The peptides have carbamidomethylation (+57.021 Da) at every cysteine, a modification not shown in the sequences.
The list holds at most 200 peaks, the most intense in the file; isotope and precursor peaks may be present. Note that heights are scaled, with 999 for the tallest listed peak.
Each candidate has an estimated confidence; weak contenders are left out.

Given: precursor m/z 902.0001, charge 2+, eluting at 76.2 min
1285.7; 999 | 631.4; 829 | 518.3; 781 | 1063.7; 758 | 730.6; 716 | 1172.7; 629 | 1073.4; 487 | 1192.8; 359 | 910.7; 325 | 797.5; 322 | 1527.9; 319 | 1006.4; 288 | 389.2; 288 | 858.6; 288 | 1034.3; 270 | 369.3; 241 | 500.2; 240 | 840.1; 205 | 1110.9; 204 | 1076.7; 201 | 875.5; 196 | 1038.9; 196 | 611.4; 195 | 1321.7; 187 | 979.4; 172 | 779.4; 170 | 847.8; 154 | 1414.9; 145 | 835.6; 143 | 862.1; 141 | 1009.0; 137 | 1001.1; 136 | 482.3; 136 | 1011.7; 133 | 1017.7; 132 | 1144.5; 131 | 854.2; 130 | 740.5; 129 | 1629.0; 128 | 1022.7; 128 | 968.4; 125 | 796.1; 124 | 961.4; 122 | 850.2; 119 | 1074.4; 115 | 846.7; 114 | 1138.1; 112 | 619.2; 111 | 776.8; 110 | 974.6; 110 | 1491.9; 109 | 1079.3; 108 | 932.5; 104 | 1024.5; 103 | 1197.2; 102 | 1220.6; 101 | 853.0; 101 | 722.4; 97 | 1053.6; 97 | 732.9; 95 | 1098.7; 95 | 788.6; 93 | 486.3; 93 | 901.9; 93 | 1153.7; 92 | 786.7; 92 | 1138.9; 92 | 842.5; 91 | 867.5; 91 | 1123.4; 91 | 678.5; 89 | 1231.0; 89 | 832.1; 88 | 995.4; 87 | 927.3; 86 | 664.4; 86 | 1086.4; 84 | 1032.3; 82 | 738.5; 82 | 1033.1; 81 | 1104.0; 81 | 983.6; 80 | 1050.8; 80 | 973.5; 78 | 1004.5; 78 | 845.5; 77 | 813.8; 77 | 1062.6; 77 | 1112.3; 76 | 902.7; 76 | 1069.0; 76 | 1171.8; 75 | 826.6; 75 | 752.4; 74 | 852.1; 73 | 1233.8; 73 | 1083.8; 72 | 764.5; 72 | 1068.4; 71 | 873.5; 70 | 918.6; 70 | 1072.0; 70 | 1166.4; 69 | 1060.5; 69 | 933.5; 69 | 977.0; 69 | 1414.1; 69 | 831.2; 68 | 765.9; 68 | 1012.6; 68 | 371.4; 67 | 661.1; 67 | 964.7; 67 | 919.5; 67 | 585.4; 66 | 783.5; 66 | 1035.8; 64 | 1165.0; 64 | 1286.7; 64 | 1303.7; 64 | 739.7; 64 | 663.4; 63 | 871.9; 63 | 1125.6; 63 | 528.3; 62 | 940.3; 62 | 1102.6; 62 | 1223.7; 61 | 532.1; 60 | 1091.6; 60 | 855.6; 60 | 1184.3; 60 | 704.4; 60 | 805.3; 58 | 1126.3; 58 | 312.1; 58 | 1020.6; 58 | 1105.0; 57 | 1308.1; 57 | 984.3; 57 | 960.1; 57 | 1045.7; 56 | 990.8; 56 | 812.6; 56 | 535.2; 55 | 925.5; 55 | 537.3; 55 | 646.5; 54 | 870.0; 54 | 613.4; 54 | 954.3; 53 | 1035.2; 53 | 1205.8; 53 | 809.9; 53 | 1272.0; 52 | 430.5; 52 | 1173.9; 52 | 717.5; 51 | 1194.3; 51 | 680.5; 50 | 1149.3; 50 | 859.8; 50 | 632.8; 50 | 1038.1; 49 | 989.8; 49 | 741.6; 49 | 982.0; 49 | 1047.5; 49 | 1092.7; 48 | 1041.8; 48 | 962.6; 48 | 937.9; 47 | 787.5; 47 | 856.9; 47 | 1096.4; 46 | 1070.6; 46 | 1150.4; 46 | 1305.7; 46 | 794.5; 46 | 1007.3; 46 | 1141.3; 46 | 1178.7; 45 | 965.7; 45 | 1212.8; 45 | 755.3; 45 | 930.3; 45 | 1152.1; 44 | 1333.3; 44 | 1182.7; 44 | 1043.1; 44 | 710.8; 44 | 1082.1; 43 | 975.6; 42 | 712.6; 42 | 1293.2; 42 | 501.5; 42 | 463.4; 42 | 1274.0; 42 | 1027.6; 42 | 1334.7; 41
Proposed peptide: (fo)-IAVGLEEGLYVIELTR
Estimated confidence: 0.90
Mods: formylation on the N-terminus; Chemical formula: C82H135N19O26; Error: +1.7 ppm; Explained intensity: 40%; Backbone bonds with an ion: 14 of 15; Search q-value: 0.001; Observed mass: 1801.986 Da; Order taken from the database: I1-A2
Marked peaks: 369.3: b4, 389.2: y3, 482.3: b5, 518.3: y4, 611.4: b6, 613.4: y5-H2O, 631.4: y5, 722.4: b7-H2O, 730.6: y6, 740.5: b7, 741.6: b7 M+1, 779.4: b8-H2O, 796.1: y14²⁺, 797.5: b8, 875.5: y7-H2O, 910.7: b9, 1063.7: y9, 1073.4: b10, 1074.4: b10 M+1, 1172.7: b11, 1173.9: b11 M+1, 1192.8: y10, 1285.7: b12, 1286.7: b12 M+1, 1303.7: y11-H2O, 1321.7: y11, 1414.9: b13, 1491.9: y13, 1527.9: b14, 1629.0: b15

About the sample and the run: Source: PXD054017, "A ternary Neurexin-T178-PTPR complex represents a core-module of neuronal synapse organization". The study covers Mus musculus and Rattus norvegicus. The sample: material: brain membrane fraction; treatment: affinity purification with anti-XKR6; method: Orbitrap Elite, CID top10. Digest: trypsin. The fragments were produced by CID. Fragment tolerance: 0.5 m/z.